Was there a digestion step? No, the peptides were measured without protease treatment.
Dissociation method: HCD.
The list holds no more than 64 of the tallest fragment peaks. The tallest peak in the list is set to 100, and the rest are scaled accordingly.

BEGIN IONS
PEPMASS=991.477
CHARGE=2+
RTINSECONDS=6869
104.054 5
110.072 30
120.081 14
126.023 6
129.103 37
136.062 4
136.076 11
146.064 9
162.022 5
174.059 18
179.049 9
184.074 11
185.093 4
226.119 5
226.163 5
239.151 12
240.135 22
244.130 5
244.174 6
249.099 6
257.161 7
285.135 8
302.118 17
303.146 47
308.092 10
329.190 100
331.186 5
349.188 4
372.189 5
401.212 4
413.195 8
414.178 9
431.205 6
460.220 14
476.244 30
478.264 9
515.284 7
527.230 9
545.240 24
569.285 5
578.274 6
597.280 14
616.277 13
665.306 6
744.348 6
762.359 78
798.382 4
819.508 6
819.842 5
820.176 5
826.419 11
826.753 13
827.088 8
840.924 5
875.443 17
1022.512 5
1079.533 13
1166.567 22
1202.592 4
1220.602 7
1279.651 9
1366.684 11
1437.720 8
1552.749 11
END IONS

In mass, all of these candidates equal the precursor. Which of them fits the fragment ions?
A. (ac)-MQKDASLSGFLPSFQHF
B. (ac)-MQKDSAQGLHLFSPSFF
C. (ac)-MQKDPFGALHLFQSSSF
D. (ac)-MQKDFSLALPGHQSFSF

Chosen: A ((ac)-MQKDASLSGFLPSFQHF). A count of matched b and y ions gives 19 for A, 7 for B, 6 for C and 6 for D.

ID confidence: 0.99
Assigned peaks: {"M immonium": 104.054, "H immonium": 110.072, "F immonium": 120.081, "a1": 146.064, "b1": 174.059, "int. PS": 185.093, "int. KD": 244.130, "int. QK": 257.161, "y2-H2O": 285.135, "b2": 302.118, "y2": 303.146, "int. QKD": 372.189, "y3-H2O": 413.195, "y3-NH3": 414.178, "y3": 431.205, "int. PSFQ": 460.220, "b4-H2O": 527.230, "b4": 545.240, "y4": 578.274, "int. PSFQH": 597.280, "b5": 616.277, "y5": 665.306, "y6-H2O": 744.348, "y6": 762.359, "b7-H2O": 798.382, "y15++": 840.924, "y7": 875.443, "y8": 1022.512, "y9": 1079.533, "y10": 1166.567, "b11-H2O": 1202.592, "b11": 1220.602, "y11": 1279.651, "y12": 1366.684, "y13": 1437.720, "y14": 1552.749}